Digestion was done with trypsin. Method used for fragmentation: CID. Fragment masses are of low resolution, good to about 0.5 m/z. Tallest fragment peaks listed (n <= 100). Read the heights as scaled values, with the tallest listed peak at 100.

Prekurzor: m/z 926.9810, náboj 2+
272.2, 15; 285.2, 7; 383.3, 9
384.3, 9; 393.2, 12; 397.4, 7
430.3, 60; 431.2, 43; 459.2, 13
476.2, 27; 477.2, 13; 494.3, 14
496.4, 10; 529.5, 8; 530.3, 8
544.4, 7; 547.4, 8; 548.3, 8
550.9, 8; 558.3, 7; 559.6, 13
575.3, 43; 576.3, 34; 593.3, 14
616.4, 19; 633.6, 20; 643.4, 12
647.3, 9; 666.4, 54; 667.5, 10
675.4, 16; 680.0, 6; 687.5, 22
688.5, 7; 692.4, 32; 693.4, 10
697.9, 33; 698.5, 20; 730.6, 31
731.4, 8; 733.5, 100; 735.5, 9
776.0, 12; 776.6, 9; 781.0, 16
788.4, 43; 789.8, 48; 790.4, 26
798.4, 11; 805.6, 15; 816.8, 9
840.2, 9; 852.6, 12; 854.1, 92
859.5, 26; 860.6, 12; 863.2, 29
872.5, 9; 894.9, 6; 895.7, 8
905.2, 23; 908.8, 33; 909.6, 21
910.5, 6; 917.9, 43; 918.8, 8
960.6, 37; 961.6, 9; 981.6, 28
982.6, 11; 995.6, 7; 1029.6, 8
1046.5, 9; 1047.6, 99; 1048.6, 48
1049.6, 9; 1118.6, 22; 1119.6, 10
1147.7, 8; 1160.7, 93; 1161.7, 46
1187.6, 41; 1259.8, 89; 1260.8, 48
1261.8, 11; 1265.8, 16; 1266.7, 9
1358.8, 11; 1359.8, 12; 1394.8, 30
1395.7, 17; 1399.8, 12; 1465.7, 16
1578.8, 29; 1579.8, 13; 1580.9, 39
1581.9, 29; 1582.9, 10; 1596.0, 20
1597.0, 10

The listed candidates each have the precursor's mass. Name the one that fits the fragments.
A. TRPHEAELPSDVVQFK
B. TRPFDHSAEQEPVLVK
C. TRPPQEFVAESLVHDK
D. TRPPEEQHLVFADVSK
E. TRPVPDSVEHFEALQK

(E)
Totals of matched b and y ions: 10 for A, 5 for B, 4 for C, 7 for D and 22 for E.

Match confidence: very strong
What each peak is:
b13++	733.5
b15++	854.1
b6	666.4
p-H2O++	917.9
y10	1187.6
b12++	697.9
b12	1394.8
b14	1578.8
b9	981.6
b10	1118.6
y14	1596.0
b11++	633.6
b12 isotope	1395.7
b11	1265.8
b13	1465.7
y4	459.2
b14 isotope	1579.8
b8	852.6
y12	1399.8
y14++	798.4
b9 isotope	982.6
b10 isotope	1119.6
b6 isotope	667.5
y14 isotope	1597.0
b11 isotope	1266.7
y6 or b7-H2O	735.5
y7	872.5